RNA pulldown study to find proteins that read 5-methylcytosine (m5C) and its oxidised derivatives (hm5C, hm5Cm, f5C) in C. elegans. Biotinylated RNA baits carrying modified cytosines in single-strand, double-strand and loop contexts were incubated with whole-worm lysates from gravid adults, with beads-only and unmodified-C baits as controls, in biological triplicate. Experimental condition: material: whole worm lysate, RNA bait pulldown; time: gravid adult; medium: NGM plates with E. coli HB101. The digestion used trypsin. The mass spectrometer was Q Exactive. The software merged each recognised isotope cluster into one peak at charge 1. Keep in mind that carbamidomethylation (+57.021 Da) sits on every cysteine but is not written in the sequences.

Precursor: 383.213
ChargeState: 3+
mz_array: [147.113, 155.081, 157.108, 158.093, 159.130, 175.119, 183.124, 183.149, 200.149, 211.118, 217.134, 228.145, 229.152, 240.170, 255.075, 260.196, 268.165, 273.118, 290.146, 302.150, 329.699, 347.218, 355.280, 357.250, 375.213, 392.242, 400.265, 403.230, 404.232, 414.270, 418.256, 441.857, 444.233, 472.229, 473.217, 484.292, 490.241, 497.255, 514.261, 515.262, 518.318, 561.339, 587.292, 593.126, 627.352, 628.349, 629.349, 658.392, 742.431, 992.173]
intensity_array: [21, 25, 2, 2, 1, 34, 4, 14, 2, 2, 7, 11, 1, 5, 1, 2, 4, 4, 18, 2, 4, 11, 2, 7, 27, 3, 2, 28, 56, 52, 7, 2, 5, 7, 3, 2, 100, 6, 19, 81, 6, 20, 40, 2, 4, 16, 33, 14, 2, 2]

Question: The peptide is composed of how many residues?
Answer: The peptide is 10 residues long.

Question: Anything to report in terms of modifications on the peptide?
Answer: None to report.

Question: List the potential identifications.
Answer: RAFDPFGPIK, probability 0.99

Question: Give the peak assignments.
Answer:
- b4, 490.241
- y4, 414.270
- b5, 587.292
- b3, 375.213
- GP internal, 155.081
- y1, 147.113
- y5, 561.339
- y6, 658.392
- b2, 228.145
- a3, 347.218
- b4-H2O, 472.229
- y3, 357.250
- y6^2, 329.699
- GPI internal, 268.165
- b4-NH3, 473.217
- y2, 260.196
- a2, 200.149
- PFG internal, 302.150
- b2-NH3, 211.118